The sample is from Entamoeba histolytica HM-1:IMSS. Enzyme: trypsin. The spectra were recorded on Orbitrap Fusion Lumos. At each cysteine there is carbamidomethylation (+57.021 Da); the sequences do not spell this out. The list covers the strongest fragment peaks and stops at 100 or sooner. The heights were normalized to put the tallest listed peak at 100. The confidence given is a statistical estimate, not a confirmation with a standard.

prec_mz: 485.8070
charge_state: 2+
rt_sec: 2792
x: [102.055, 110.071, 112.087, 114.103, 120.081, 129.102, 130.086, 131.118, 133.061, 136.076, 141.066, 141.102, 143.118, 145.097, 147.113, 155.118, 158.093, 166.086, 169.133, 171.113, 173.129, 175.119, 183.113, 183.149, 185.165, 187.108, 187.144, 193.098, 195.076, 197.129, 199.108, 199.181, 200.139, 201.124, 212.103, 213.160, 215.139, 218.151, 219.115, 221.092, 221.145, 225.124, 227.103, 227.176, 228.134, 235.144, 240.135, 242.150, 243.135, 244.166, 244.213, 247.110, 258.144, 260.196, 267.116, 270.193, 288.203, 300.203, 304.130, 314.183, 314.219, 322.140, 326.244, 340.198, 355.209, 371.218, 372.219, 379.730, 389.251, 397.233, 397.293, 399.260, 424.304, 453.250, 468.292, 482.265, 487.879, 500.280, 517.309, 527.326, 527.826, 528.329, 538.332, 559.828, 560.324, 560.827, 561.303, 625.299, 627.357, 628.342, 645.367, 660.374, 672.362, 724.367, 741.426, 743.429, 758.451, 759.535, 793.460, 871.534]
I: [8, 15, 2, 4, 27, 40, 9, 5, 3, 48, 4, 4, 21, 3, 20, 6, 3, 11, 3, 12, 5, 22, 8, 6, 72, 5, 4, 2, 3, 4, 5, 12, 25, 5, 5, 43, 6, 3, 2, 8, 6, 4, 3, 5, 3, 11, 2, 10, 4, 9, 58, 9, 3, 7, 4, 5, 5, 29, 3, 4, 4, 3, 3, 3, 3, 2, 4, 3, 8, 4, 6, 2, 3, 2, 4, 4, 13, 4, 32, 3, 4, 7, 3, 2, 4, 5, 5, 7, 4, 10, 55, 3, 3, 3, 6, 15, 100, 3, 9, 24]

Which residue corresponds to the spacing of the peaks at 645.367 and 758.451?
Observed 113.084, residue mass 113.084, matched to leucine or isoleucine (L/I).

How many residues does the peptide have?
Residue count: 8.

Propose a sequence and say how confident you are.
* VLLQQTIR (confidence 99%)

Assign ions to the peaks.
ion	m/z
y(1)	175.119
y(2)	288.203
y(3)	389.251
y(4)	517.309
y(5)	645.367
y(6)	758.451
y(6)++	379.730
y(7)	871.534
b(2)	213.160
b(3)	326.244
y(1)-NH3	158.093
y(2)-H2O	270.193
y(4)-NH3	500.280
y(5)-H2O	627.357
y(5)-NH3	628.342
y(5)-H2O++	314.183
y(6)-NH3	741.426
y(6)-NH3++	371.218
a(2)	185.165
imm R-NH3	112.087